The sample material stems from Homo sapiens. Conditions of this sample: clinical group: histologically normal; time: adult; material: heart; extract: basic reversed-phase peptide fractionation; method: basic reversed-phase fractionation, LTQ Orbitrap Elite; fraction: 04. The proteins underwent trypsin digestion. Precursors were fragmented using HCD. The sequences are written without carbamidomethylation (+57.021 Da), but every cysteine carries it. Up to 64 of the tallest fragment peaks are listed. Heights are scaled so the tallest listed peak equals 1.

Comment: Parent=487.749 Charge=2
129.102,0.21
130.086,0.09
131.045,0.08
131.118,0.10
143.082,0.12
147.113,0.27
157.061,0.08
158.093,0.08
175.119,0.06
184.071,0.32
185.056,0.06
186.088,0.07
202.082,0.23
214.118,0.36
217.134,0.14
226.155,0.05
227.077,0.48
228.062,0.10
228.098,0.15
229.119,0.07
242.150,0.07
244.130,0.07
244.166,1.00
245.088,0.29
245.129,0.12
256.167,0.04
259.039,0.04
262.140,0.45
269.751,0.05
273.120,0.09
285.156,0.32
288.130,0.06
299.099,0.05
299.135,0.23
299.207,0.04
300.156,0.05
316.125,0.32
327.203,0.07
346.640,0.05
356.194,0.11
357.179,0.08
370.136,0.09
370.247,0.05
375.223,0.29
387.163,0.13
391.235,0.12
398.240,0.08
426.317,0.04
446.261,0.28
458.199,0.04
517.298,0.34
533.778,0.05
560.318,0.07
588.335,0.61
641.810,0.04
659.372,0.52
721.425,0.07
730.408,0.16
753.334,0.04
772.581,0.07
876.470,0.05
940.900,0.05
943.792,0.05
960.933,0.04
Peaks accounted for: y1 (147.11) | y2 (262.14) | y3 (375.22) | y4 (446.26) | y5 (517.30) | y6 (588.34) | y7 (659.37) | y8 (730.41) | b1 (131.05) | b2 (245.09) | b3 (316.13) | b4 (387.16) | b5 (458.20) | y1-H2O (129.10) | y1-NH3 (130.09) | y2-H2O (244.13) | b2-H2O (227.08) | b2-NH3 (228.06) | b3-NH3 (299.10) | b4-NH3 (370.14) | a3 (288.13) | int. AA (143.08) | int. NA-CO (158.09) | int. NA (186.09) | int. AAA (214.12) | int. LD (229.12) | int. AAL (256.17) | int. AAAA (285.16) | int. ALD (300.16) | int. AAAL (327.20)
Proposed sequence: [Carbamyl]-SNAAAAALDK
Confidence: near certain, 99%
Observed mass: 973.483 Da | Order not shown by the fragments: none